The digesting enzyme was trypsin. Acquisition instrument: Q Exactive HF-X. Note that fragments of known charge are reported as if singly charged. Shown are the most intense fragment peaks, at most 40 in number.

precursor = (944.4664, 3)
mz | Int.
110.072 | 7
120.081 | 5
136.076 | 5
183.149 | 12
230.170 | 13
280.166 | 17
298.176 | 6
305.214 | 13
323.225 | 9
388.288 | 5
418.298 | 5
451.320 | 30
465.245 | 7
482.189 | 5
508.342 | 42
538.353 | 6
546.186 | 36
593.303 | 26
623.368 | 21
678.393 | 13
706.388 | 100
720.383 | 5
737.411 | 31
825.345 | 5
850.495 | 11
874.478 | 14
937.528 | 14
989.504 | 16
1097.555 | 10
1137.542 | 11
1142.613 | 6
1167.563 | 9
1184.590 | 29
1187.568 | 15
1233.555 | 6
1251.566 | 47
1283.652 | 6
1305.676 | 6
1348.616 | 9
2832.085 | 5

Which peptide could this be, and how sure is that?
(tmtpro)-C(cam)QLPADM(ox)DPLSVSC(cam)SLNDGK(tmtpro) [secure]

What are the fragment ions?
y1 451.320, y2 508.342, y3 623.368, y4 737.411, y5 850.495, y6 937.528, y7 1097.555, y8 1184.590, y9 1283.652, b1 465.245, b2 593.303, b3 706.388, b5 874.478, b6 989.504, b8 1251.566, b9 1348.616, y4-NH3 720.383, y8-NH3 1167.563, b8-CH4SO 1187.568, b8-H2O 1233.555, a3 678.393, internal PLS-H2O 280.166, internal PLS 298.176, internal PADM(ox)D 546.186, whole tag 305.214